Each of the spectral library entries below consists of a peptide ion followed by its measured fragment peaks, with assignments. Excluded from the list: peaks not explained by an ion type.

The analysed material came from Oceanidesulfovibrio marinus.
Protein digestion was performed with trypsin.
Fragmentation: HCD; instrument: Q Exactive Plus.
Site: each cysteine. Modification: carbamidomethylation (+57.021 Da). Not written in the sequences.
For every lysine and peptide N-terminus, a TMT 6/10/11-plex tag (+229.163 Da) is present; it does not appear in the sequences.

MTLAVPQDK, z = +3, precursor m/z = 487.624
101.071; 0.02 (immonium Q),
104.053; 0.01 (immonium M),
197.128; 0.01 (int VP),
198.123; 0.10 (int PQ-CO),
226.118; 0.25 (int PQ),
230.170; 0.27 (intact tag),
246.155; 0.01 (y2++),
301.178; 0.08 (y3-H2O++),
301.672; 0.03 (y3-NH3++),
310.184; 0.05 (y3++),
333.215; 0.01 (a1),
341.145; 0.04 (int PQD),
349.705; 0.02 (y4-H2O++),
350.197; 0.23 (y4-NH3++),
358.710; 0.72 (y4++),
361.210; 0.07 (b1),
376.275; 0.46 (y1),
444.247; 0.01 (b2-H2O),
462.257; 0.13 (b2),
491.302; 0.49 (y2),
547.345; 0.04 (a3),
557.332; 0.03 (b3-H2O),
575.342; 0.35 (b3),
601.347; 0.02 (y3-H2O),
602.334; 0.12 (y3-NH3),
618.387; 0.06 (a4),
619.359; 0.28 (y3),
646.379; 1.00 (b4),
716.413; 0.32 (y4),
745.447; 0.25 (b5)
P(correct): 0.99

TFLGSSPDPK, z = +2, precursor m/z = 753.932
230.170; 0.24 (intact tag),
303.222; 0.02 (a1),
331.217; 0.06 (b1),
376.275; 0.07 (y1),
450.291; 0.01 (a2),
473.328; 1.00 (y2),
478.286; 0.07 (b2),
591.369; 0.07 (b3),
648.390; 0.03 (b4),
685.407; 0.03 (y4),
707.429; 0.01 (a5),
735.425; 0.05 (b5),
744.930; 0.06 (precursor-H2O++),
772.435; 0.02 (y5),
794.463; 0.01 (a6),
804.447; 0.02 (b6-H2O),
822.455; 0.07 (b6),
916.494; 0.04 (y7),
1016.526; 0.02 (b8-H2O),
1029.576; 0.01 (y8),
1034.535; 0.40 (b8),
1176.647; 0.02 (y9)
P(correct): 0.99

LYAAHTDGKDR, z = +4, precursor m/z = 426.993
110.071; 1.00 (immonium H),
112.087; 0.06 (immonium R-NH3),
136.075; 0.15 (immonium Y),
158.092; 0.06 (y1-NH3),
175.119; 0.45 (y1),
181.108; 0.02 (int AH-CO),
209.103; 0.05 (int AH),
230.170; 0.15 (intact tag),
239.113; 0.02 (int HT),
315.259; 0.04 (a1),
343.253; 0.18 (b1),
352.715; 0.42 (y4++),
353.188; 0.20 (y7+++),
376.867; 0.02 (y8+++),
393.228; 0.06 (b5++),
401.715; 0.02 (y5-NH3++),
410.229; 0.19 (y5++),
422.488; 0.36 (precursor-H2O++++),
422.739; 0.31 (precursor-H2O++++ isotope),
443.750; 0.02 (b6++),
451.748; 0.04 (y6-H2O++),
460.753; 0.65 (y6++),
478.322; 0.03 (a2),
501.261; 0.02 (b7++),
506.316; 0.27 (b2),
510.946; 0.07 (b10+++),
520.277; 0.09 (y7-H2O++),
529.282; 0.23 (y7++),
549.359; 0.03 (a3),
555.791; 0.02 (y8-H2O++),
564.800; 0.07 (y8++),
577.353; 0.40 (b3),
600.314; 0.02 (y9++),
620.395; 0.04 (a4),
648.391; 0.41 (b4),
681.852; 0.03 (y10++)
P(correct): 0.99

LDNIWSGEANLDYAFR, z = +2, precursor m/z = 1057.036
112.087; 0.03 (immonium R-NH3),
120.081; 0.05 (immonium F),
136.075; 0.06 (immonium Y),
157.108; 0.02 (y1-H2O),
158.092; 0.05 (y1-NH3),
159.091; 0.02 (immonium W),
175.119; 0.34 (y1),
219.112; 0.02 (int AF),
228.134; 0.02 (int NI),
230.170; 0.42 (intact tag),
305.160; 0.12 (y2-NH3),
315.258; 0.17 (a1),
322.186; 0.05 (y2),
343.160; 0.03 (int DNI),
343.253; 0.29 (b1),
376.196; 0.04 (y3-NH3),
393.224; 0.07 (y3),
458.280; 0.79 (b2),
539.261; 0.02 (y4-NH3),
544.327; 0.04 (a3),
556.286; 1.00 (y4),
572.323; 0.38 (b3),
654.288; 0.02 (y5-NH3),
657.412; 0.24 (a4),
671.315; 0.06 (y5),
685.407; 0.41 (b4),
784.399; 0.03 (y6),
843.491; 0.06 (a5),
871.486; 0.22 (b5),
881.411; 0.02 (y7-NH3),
898.443; 0.04 (y7),
940.507; 0.02 (b6-H2O),
958.518; 0.12 (b6),
969.478; 0.12 (y8),
1015.534; 0.04 (b7),
1048.025; 0.11 (precursor-H2O++),
1048.520; 0.33 (precursor-NH3++),
1098.518; 0.02 (y9),
1116.589; 0.02 (a8),
1144.581; 0.12 (b8),
1155.537; 0.11 (y10),
1215.623; 0.06 (b9),
1242.573; 0.18 (y11),
1329.669; 0.04 (b10),
1428.650; 0.29 (y12),
1442.745; 0.03 (b11),
1540.747; 0.02 (b12-NH3),
1541.739; 0.06 (y13),
1557.772; 0.25 (b12),
1638.759; 0.02 (y14-NH3),
1655.780; 0.19 (y14),
1720.824; 0.02 (b13),
1770.806; 0.10 (y15),
1791.862; 0.02 (b14)
P(correct): 0.99